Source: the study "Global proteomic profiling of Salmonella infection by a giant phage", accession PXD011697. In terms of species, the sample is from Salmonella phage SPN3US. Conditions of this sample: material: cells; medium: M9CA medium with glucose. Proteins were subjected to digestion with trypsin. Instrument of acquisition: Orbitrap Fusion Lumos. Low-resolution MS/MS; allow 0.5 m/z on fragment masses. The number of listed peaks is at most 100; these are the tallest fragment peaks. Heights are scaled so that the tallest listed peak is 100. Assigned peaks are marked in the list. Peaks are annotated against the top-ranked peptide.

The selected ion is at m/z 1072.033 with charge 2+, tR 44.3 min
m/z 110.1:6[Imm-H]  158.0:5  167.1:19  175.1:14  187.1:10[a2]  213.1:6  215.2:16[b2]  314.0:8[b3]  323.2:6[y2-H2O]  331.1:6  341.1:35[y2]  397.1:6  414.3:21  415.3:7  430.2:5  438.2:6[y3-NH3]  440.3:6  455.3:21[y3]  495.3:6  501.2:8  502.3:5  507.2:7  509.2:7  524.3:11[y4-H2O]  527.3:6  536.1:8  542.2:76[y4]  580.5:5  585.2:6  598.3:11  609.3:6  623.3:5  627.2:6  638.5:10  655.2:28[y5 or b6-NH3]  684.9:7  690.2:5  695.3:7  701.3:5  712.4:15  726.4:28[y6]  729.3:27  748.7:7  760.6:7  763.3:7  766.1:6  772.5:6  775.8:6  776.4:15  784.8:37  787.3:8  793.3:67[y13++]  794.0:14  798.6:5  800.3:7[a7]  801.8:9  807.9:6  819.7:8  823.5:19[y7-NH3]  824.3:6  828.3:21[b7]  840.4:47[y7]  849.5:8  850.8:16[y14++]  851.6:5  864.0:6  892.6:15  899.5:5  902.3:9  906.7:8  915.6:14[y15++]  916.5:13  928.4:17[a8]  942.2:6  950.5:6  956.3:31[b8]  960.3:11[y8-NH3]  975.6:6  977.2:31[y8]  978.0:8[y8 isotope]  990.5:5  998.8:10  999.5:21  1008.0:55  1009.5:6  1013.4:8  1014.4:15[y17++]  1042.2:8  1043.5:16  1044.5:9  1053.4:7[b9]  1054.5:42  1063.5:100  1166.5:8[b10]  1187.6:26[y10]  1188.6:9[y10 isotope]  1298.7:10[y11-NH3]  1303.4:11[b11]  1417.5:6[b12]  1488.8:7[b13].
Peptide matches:
- DVVEDNRQPLHNALSNH[+57.0215]K, 80%
- DVVEDNRQPLHNALSNHK[+57.0215], 10%
The peaks do not settle the modification site.